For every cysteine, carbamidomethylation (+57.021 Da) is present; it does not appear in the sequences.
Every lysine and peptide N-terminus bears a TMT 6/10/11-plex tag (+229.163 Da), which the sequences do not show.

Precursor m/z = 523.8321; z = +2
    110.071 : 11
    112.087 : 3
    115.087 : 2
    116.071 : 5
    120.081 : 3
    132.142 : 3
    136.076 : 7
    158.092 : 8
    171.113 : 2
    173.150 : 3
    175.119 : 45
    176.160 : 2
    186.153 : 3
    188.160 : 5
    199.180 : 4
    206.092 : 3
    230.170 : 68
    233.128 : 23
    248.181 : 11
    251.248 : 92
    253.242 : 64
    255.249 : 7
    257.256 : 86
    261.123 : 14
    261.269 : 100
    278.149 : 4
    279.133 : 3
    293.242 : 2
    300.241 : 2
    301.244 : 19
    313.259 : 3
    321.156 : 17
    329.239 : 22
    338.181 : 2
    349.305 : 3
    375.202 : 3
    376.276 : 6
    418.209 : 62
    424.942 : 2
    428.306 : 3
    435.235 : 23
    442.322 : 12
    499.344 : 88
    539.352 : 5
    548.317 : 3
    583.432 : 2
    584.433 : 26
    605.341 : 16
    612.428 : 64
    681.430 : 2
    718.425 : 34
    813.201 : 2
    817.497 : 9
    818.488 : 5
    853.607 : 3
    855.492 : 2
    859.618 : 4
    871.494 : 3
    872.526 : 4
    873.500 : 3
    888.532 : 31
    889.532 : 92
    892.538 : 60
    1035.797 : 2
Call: VLGIPYR
Certainty: 99%
Lower-ranked matches: none
Precursor error: +0.9 ppm | Explained intensity: 42% | Backbone bonds with an ion: 6 of 6 | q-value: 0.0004 | Source protein: serine--tRNA ligase (MGAL_10B017460, A0A8B6DXE5) | Observed mass: 1045.650 Da | Order taken from the database: none
Matched peaks:
112.09 → imm(R-17)
136.08 → imm(Y)
158.09 → y1-17
175.12 → y1
230.17 → cleaved tag
301.24 → a1
321.16 → y2-17
329.24 → b1
338.18 → y2
418.21 → y3-17
435.24 → y3
442.32 → b2
499.34 → b3
548.32 → y4
584.43 → a4
605.34 → y5
612.43 → b4
718.43 → y6

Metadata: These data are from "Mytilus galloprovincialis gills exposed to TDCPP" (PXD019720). Sample species: Mytilus galloprovincialis. Sample conditions: run type: fraction series; material: gills; mixed conditions: control, solvent control (acetone) and TDCPP 10 µg/L at 7 and 28 days; extract: high pH reversed-phase peptide fraction; fraction: fraction 7. Digestion was done with trypsin. Recorded on LTQ Orbitrap Elite.